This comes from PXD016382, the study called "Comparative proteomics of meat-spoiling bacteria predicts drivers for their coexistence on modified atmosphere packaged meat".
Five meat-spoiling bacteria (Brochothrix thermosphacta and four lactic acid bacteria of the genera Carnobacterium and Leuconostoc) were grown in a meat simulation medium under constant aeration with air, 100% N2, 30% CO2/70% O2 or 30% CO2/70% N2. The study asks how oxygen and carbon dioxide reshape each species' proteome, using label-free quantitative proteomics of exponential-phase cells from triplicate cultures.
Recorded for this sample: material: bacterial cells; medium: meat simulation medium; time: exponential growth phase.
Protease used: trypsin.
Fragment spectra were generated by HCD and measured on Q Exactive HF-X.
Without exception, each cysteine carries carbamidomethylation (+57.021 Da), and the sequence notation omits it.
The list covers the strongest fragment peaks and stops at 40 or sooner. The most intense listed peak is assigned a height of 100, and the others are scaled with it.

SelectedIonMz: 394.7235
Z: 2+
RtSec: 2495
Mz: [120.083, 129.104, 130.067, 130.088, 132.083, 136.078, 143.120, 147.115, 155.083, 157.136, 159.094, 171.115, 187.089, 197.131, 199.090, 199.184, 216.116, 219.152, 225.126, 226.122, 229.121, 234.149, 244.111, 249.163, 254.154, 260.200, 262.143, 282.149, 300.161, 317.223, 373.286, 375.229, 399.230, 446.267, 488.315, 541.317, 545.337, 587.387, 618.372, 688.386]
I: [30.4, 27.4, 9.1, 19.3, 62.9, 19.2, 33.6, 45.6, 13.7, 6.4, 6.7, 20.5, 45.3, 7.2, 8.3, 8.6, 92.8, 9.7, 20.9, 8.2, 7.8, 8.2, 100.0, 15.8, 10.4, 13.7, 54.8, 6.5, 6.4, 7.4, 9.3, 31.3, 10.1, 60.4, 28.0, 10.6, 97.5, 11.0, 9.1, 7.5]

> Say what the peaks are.
147.115 y1 +K | 262.143 y2 +D | 375.229 y3 +L | 446.267 y4 +A | 545.337 y5 +V | 244.111 b2 +GW | 129.104 y1-H2O | 130.088 y1-NH3 | 216.116 a2 | 143.120 int VA-CO | 171.115 int VA | 229.121 int LD | 300.161 int ALD | 399.230 int VALD | 159.094 immonium W

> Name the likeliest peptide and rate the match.
GWVALDK
Confidence: 0.99
Next best: -

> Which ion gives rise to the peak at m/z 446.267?
m/z 446.267: y4, the last 4 residues (ALDK), charge 1+.